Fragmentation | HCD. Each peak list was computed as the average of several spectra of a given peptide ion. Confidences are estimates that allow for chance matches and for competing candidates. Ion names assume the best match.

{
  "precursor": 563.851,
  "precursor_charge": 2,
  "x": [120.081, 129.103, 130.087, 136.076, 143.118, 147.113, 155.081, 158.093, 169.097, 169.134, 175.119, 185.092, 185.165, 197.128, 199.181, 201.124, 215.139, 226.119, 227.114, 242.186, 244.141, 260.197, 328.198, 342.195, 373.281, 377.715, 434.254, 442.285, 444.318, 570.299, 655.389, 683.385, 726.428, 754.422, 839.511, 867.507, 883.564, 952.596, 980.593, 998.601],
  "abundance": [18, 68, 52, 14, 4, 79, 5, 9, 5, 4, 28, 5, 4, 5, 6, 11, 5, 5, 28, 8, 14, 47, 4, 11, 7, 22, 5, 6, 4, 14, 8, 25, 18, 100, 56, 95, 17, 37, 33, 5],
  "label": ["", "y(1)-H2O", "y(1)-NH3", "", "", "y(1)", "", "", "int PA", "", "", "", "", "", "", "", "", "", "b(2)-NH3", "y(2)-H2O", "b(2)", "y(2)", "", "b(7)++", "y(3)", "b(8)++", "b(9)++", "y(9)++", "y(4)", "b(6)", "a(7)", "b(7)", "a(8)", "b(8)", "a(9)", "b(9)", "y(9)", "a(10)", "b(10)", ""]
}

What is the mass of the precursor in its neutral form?
1125.687 Da; that is (m/z − 1.00728) times 2.

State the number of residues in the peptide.
Residues: 11.

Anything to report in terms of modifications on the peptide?
The answer is no.

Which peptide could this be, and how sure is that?
SRPATGLALLK, very strong, 99%